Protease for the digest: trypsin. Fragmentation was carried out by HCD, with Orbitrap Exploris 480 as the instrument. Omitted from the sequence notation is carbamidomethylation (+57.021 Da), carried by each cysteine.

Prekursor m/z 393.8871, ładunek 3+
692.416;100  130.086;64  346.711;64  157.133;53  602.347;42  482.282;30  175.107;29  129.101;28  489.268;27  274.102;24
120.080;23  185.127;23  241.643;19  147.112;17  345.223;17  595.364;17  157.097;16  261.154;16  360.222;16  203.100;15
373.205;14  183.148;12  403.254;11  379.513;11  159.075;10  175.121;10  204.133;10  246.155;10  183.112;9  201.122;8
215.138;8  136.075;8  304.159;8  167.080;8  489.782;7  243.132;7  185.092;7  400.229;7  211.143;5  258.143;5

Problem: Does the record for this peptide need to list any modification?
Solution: Nope.

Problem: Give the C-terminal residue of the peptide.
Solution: It is arginine (R).

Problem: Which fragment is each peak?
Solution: 159.075 = int TG, 175.107 = a2, 183.148 = int IP-CO, 185.092 = b2-H2O, 203.100 = b2, 211.143 = int IP, 241.643 = y4++, 246.155 = y2, 274.102 = int TGD, 345.223 = y3, 346.711 = y6++, 403.254 = y7++, 482.282 = y4, 595.364 = y5, 692.416 = y6

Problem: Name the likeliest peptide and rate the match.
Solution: {"TTGDIPLHVAR": 0.99}